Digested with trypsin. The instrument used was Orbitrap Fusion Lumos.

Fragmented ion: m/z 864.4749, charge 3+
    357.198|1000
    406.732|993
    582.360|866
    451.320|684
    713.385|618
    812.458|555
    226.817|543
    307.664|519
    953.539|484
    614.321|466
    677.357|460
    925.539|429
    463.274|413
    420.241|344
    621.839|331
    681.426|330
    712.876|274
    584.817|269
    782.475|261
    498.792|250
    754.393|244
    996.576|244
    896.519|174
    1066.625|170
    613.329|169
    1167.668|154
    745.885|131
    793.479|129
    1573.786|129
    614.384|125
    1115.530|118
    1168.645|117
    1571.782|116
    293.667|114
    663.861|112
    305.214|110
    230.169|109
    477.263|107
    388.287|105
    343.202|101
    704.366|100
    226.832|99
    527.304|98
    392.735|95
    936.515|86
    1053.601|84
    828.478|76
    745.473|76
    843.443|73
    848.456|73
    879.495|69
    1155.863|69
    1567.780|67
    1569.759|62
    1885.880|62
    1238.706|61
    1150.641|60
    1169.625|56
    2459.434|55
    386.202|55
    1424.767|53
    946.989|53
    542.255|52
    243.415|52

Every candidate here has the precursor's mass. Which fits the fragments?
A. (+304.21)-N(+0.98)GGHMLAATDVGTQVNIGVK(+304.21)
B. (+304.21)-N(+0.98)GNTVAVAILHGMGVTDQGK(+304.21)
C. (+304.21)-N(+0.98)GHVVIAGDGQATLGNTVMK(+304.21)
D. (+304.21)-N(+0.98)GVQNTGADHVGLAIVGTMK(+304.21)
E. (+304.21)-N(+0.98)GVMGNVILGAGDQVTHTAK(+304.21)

Option C, (+304.21)-N(+0.98)GHVVIAGDGQATLGNTVMK(+304.21).

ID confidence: secure
Interpreted peaks: 451.320 = y1 +K(+304.21), 582.360 = y2 +M, 681.426 = y3 +V, 782.475 = y4 +T, 896.519 = y5 +N, 953.539 = y6 +G, 1066.625 = y7 +L, 1167.668 = y8 +T, 1238.706 = y9 +A, 420.241 = b1 +(+304.21)-N(+0.98), 477.263 = b2 +G, 614.321 = b3 +H, 307.664 = b3++, 713.385 = b4 +V, 357.198 = b4++, 812.458 = b5 +V, 406.732 = b5++, 925.539 = b6 +I, 463.274 = b6++, 996.576 = b7 +A, 498.792 = b7++, 1053.601 = b8 +G, 527.304 = b8++, 584.817 = b9++ +D, 613.329 = b10++ +G, 677.357 = b11++ +Q, 712.876 = b12++ +A, 848.456 = b15++ +TLG, 879.495 = y5-NH3, 936.515 = y6-NH3, 1150.641 = y8-NH3, 704.366 = b12-NH3++, 754.393 = b13-H2O++, 946.989 = b17-H2O++, 386.202 = int. TLGN, 305.214 = tag ion